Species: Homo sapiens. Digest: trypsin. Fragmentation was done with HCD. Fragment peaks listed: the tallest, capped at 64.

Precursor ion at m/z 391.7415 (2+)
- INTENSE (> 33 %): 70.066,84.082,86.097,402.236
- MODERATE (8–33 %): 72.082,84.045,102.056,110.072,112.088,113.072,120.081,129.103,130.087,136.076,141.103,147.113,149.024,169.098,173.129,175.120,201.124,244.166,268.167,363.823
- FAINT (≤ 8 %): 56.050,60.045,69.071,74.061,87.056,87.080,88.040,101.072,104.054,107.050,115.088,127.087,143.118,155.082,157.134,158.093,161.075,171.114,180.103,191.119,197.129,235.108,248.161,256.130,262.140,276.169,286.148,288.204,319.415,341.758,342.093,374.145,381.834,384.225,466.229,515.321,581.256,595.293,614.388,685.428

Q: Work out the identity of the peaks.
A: 70.066: imm P, 72.082: imm V, 74.061: imm T, 84.082: imm K-NH3, 86.097: imm L/I, 127.087: internal PG-CO, 129.103: y1-H2O+, 130.087: y1-NH3+, 141.103: a2+, 143.118: internal AV-CO, 147.113: y1+, 155.082: internal PG, 169.098: b2+, 171.114: internal AV, 248.161: y2+, 256.130: internal PGT, 268.167: b3+, 384.225: y4-H2O+, 402.236: y4+, 515.321: y5+, 614.388: y6+, 685.428: y7+

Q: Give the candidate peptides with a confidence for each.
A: PAVLPGTK [very strong]

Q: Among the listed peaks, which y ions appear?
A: y1, y2, y4, y5, y6 and y7.